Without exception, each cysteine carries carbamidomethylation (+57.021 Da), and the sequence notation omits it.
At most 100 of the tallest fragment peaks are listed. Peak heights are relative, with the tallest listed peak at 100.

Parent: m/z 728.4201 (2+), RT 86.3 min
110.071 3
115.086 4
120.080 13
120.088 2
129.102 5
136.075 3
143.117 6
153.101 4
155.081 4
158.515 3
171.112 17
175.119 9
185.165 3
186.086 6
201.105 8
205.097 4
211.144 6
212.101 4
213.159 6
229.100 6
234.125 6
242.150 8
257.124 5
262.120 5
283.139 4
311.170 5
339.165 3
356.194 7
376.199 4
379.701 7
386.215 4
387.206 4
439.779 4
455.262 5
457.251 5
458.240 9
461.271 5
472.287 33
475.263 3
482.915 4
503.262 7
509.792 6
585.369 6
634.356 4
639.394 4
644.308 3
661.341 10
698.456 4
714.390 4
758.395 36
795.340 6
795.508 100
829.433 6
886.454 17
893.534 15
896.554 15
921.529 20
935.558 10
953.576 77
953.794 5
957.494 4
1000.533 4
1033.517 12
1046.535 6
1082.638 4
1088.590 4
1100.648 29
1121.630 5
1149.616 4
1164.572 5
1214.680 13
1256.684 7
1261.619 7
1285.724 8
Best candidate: VAANFGTPLLPSLR
How sure: confident, 99%
Error: +0.8 ppm
Cleavages seen: 10 of 13
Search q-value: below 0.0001
Organism: Toxoplasma gondii
Order taken from the database: V1-A2, P11-L13
Marked peaks: {"120.08": "imm F", "143.12": "a2", "153.10": "b2-H2O", "171.11": "b2", "175.12": "y1", "186.09": "internal-AN", "205.10": "internal-FG", "211.14": "internal-PL", "234.13": "internal-NF-CO", "242.15": "b3", "257.12": "internal-AAN", "262.12": "internal-NF", "339.17": "b4-NH3", "356.19": "b4", "439.78": "y8-H2O^2+", "455.26": "y4-NH3", "472.29": "y4", "475.26": "a5", "503.26": "b5", "585.37": "y5", "634.36": "y12-H2O^2+", "644.31": "b7-NH3", "698.46": "y6", "795.51": "y7", "896.55": "y8", "935.56": "y9-H2O", "953.58": "y9", "1082.64": "y10-H2O", "1100.65": "y10", "1214.68": "y11", "1285.72": "y12"}

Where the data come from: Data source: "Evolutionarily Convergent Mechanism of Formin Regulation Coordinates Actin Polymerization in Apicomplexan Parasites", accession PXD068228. Taxon: Toxoplasma gondii ME49. Experimental condition: strain: ME49; extract: in-gel tryptic digest. The proteins had been digested by trypsin. The measurements were made on Orbitrap Eclipse.